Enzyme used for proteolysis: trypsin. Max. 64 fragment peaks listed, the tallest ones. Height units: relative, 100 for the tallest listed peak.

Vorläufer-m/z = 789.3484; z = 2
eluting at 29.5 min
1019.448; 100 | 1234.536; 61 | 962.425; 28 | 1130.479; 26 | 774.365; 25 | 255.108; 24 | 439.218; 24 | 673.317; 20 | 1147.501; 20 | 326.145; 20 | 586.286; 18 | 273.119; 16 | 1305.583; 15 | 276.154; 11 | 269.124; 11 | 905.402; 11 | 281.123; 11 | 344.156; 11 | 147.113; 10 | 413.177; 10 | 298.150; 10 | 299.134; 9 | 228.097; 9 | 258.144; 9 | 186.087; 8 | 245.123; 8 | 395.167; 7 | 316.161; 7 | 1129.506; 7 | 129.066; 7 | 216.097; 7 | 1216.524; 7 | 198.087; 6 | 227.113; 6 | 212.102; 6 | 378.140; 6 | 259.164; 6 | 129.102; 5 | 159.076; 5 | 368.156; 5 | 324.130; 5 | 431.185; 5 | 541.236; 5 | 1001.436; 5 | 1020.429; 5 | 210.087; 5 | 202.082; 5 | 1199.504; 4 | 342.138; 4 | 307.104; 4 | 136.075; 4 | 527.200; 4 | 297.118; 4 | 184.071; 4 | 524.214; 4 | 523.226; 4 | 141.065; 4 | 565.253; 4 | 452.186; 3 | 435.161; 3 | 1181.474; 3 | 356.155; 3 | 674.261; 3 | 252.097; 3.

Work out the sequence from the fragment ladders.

Taking the precursor at m/z 789.3484 with its charge of 2+, we get a neutral mass of 1576.682 Da.

y series, C-terminal end first, starting from the mass of water plus a proton (19.018):
y1 147.113: +128.095 = K
y2 276.154: +129.041 = E
y3 439.218: +163.064 = Y
y4 586.286: +147.068 = F
y5 673.317: +87.031 = S
y6 774.365: +101.048 = T
y7 905.402: +131.037 = M
y8 962.425: +57.023 = G
y9 1019.448: +57.023 = G
y10 1147.501: +128.053 = Q
y11 1234.536: +87.035 = S
y12 1305.583: +71.047 = A
Step from the final y ion to the whole peptide (MH+): 272.11 = a gap, not read here

b ladder, starting at 1.007 for a proton, read from the N-terminus:
b ion 129.066: +128.059 = a gap that fits Q, or A + G (order open)
b ion 186.087: +57.021 = G
b ion 273.119: +87.032 = S
b ion 344.156: +71.037 = A
b ion 431.185: +87.029 = S

The steps fix [128.059]GSASQGGMTSFYEK, where a mass stands for residues that they leave open.

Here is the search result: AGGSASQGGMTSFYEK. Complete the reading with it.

AG weighs 128.059, for the gap of 128.059.
The whole peptide comes to 1576.683 Da, against 1576.682 measured.

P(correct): 99%
Labelled peaks:
  129.07 b2
  129.10 y1-H2O
  136.08 Imm-Y
  141.07 internal-SA-H2O
  147.11 y1
  159.08 internal-SA
  184.07 internal-GGS-H2O
  186.09 b3
  198.09 internal-SQ-H2O
  202.08 internal-GGS
  216.10 internal-SQ
  245.12 a4
  255.11 b4-H2O
  258.14 y2-H2O
  273.12 b4
  276.15 y2
  316.16 a5
  326.15 b5-H2O
  344.16 b5
  413.18 b6-H2O
  431.19 b6
  439.22 y3
  541.24 b7-H2O
  565.25 y10-H2O++
  586.29 y4
  673.32 y5
  774.37 y6
  905.40 y7
  962.43 y8
  1001.44 y9-H2O
  1019.45 y9
  1130.48 y10-NH3
  1147.50 y10
  1216.52 y11-H2O
  1234.54 y11
  1305.58 y12